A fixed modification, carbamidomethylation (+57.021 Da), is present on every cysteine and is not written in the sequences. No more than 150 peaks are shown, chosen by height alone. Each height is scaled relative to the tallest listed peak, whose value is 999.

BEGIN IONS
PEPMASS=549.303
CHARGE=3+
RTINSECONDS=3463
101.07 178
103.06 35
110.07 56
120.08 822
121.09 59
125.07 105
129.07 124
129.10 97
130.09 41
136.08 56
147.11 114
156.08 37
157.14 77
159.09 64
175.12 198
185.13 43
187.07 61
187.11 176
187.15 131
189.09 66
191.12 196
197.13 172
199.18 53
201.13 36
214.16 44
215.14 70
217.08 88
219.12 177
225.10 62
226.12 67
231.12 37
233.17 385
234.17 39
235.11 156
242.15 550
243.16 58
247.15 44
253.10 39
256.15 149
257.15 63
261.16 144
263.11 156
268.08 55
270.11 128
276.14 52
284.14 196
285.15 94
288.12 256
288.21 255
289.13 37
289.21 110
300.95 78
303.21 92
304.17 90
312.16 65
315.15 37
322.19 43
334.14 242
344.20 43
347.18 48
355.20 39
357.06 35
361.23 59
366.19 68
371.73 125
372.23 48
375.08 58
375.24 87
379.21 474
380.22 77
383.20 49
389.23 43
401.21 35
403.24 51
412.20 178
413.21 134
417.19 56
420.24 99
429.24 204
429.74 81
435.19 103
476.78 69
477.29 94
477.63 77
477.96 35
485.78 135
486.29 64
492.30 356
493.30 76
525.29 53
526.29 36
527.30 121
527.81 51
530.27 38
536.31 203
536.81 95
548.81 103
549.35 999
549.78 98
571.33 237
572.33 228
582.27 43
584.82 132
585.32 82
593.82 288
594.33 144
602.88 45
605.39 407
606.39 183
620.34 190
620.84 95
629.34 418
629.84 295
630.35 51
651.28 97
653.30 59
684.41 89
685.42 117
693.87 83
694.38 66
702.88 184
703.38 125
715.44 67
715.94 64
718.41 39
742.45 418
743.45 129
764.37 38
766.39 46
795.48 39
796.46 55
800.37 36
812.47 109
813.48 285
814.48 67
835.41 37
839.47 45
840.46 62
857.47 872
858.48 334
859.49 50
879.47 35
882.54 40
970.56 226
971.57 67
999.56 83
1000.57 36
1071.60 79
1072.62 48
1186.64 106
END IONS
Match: GALFADTLN(+0.98)HLIGFR - firm
Calculated monoisotopic mass: 1644.8624 Da
Precursor neutral mass: 1644.887 Da
Residues the ladder does not order: G1-A2
Interpreted peaks: 857.47 y7, 120.08 immonium F, 242.15 b3, 379.21 y3, 742.45 y6, 629.34 y11²⁺, 605.39 y5, 233.17 internal LF-CO, 492.30 y4, 858.48 y7 isotope, 629.84 y11²⁺ isotope, 593.82 y10²⁺, 288.12 internal ADT, 334.14 internal FAD, 970.56 y8, 429.24 y7²⁺, 536.31 y9²⁺, 175.12 y1, 191.12 internal FA-CO, 620.34 y11-H2O²⁺, 702.88 y12²⁺, 606.39 y5 isotope, 101.07 a2, 219.12 internal FA, 197.13 internal TL-H2O, 261.16 internal LF, 485.78 y8²⁺, 584.82 y10-H2O²⁺, 187.15 internal TL-CO, 743.45 y6 isotope, 270.11 internal ADT-H2O, 371.73 y6²⁺, 703.38 y12²⁺ isotope, 129.07 b2, 527.30 y9-H2O²⁺, 1186.64 y10, 435.19 internal FADT, 536.81 y9²⁺ isotope, 620.84 y11-H2O²⁺ isotope, 217.08 internal DT, 693.87 y12-H2O²⁺, 585.32 y10-H2O²⁺ isotope, 429.74 y7²⁺ isotope, 1071.60 y9, 380.22 y3 isotope, 157.14 internal AL-CO, 493.30 y4 isotope, 215.14 internal TL, 189.09 internal DT-CO, 225.10 internal N(+0.98)H-CO, 187.07 internal AD, 121.09 immonium F isotope, 243.16 b3 isotope, 110.07 immonium H, 630.35 y11²⁺ 2nd isotope, 403.24 internal ALFA, 859.49 y7 2nd isotope, 372.23 y6²⁺ isotope, 214.16 a3, 322.19 y2, 185.13 internal AL, 253.10 internal N(+0.98)H, 234.17 internal LF-CO isotope, 289.13 internal ADT isotope

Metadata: Conditions of this sample: material: bacterial cells; medium: meat simulation medium; time: exponential growth phase. For digestion, trypsin was used. Precursors were fragmented using HCD; instrument: Q Exactive HF-X.